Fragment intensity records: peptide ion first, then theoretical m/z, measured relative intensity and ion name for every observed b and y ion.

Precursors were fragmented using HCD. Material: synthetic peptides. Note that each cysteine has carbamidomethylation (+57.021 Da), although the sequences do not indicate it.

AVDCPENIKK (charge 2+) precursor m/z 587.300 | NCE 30
147.113	130 y1;
171.113	450 b2;
275.208	120 y2;
286.140	220 b3;
364.719	40 y6(2+);
388.292	40 y3;
444.734	340 y7(2+);
446.170	60 b4;
502.247	480 y8(2+);
502.335	80 y4;
551.782	180 y9(2+);
631.377	50 y5;
672.266	10 b6;
728.430	989 y6;
786.309	20 b7;
888.461	320 y7;
899.393	60 b8;
1003.488	999 y8;
1102.556	10 y9

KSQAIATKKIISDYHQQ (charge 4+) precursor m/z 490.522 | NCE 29
147.076	454 y1;
264.661	61 b5(2+);
275.135	212 y2;
344.193	136 b3;
389.162	61 y6(2+);
412.194	121 y3;
415.230	999 b4;
477.925	91 y12(3+);
478.798	91 b9(2+);
528.314	303 b5;
535.340	136 b10(2+);
539.298	61 y14(3+);
562.318	999 b15(3+);
566.293	45 y9(2+);
575.257	363 y4;
591.882	136 b11(2+);
605.004	257 b16(3+);
610.995	212 y16(3+);
630.341	121 y10(2+);
680.865	303 y11(2+);
690.284	257 y5;
692.912	121 b13(2+);
716.383	697 y12(2+);
772.925	106 y13(2+);
774.443	303 b14(2+);
777.316	545 y6;
808.444	212 y14(2+);
828.494	61 b8;
842.973	106 b15(2+);
890.400	136 y7;
1003.484	91 y8

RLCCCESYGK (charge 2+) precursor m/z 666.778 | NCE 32
147.113	300 y1;
204.134	999 y2;
367.198	300 y3;
430.223	80 b3;
440.167	70 b6(2+);
454.230	260 y4;
483.683	110 b7(2+);
590.254	170 b4;
750.284	140 b5;
879.327	430 b6;
966.359	669 b7;
1129.422	539 b8;
1186.444	400 b9

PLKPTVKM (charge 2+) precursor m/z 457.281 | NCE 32
150.058	360 y1;
211.144	809 b2;
278.153	659 y2;
339.239	360 b3;
352.212	100 y6(2+);
377.222	130 y3;
382.755	220 b7(2+);
478.269	110 y4;
537.340	90 b5;
575.322	999 y5;
636.408	260 b6;
703.417	579 y6;
816.501	290 y7